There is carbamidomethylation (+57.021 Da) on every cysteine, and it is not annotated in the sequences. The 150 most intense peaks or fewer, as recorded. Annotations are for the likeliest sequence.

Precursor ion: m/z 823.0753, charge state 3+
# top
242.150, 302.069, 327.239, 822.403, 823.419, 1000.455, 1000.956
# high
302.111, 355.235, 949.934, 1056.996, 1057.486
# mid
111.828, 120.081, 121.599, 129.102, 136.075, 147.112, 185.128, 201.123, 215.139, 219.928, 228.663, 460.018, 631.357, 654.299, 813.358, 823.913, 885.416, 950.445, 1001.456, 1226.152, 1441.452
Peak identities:
y6: 631.36
y16++: 885.42
y17++ +E: 949.93
y18++ +T: 1000.46
y19++ +L: 1057.00
b2 +LA: 185.13
b3 +G: 242.15
b4 +L: 355.24
a4: 327.24
int(LT): 215.14
imm(F): 120.08
y18++ isotope: 1000.96
y18++ 2nd isotope: 1001.46
Plausible peptides:
  LAGLLTESDIDSEFAHHQTGVAR [0.90]
PTMs: none | Elemental formula: C106H167N31O37 | Calculated monoisotopic mass: 2466.2139 Da | Error: -4.0 ppm | Share of listed intensity explained: 51% | Bond coverage: 7 of 22 | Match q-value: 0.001 | Observed mass: 2466.204 Da

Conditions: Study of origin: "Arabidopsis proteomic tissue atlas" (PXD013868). The material is from Arabidopsis thaliana. Sample conditions: strain: Columbia-0; genotype: wild type. Enzymatic digestion was performed using trypsin. Fragmentation by HCD; spectra measured on Q Exactive HF.